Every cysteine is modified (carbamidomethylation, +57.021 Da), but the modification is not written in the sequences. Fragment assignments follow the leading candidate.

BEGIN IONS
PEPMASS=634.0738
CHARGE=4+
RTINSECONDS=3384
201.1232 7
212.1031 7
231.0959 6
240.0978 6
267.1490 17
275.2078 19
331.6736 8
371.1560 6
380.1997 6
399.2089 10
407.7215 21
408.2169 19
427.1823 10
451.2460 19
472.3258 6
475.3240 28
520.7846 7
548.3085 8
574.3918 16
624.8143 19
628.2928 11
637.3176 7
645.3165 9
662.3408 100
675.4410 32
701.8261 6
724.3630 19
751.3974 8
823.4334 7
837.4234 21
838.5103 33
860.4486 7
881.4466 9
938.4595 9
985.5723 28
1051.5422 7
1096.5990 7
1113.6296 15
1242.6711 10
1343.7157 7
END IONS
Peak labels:
m/z 275.2078: y2+ +KK
m/z 475.3240: y4+ +SI
m/z 574.3918: y5+ +V
m/z 675.4410: y6+ +T
m/z 838.5103: y7+ +Y
m/z 985.5723: y8+ +F
m/z 1113.6296: y9+ +Q
m/z 1242.6711: y10+ +E
m/z 1343.7157: y11+ +T
m/z 751.3974: y13++ +GT
m/z 837.4234: y15++ +GD
m/z 451.2460: b3+ +FFR
m/z 662.3408: b5+ +PN
m/z 331.6736: b5++
m/z 380.1997: b6++ +P
m/z 860.4486: b7+ +T
m/z 1096.5990: y9-NH3+
m/z 645.3165: b5-NH3+
m/z 701.8261: b13-H2O++
m/z 267.1490: a2+
m/z 201.1232: internal TV
m/z 212.1031: internal PN
m/z 231.0959: internal TE
m/z 371.1560: internal PTGD
Rank 1: FFRPNPTGDGTTEQFYTVSIKK
Match confidence: 0.99
Competing matches: none in contention
Molecular formula: C116H173N29O35
Mass error: +0.5 ppm
Matched intensity: 71%
Cleavages seen: 14 of 21
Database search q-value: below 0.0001
Protein match: Protein ImpD (MXAN_4809, Q1D303)
Position in protein: 89-110
Species: Myxococcus xanthus
Measured neutral mass: 2532.266 Da
Order taken from the database: F1-R3, P4-N5, G8-D9, G10-T11, S19-I20

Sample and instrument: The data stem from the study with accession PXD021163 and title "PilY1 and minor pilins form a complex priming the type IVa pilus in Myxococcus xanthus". The sample is from Myxococcus xanthus DK 1622. Proteins were subjected to digestion with trypsin. Spectrometer: Q Exactive.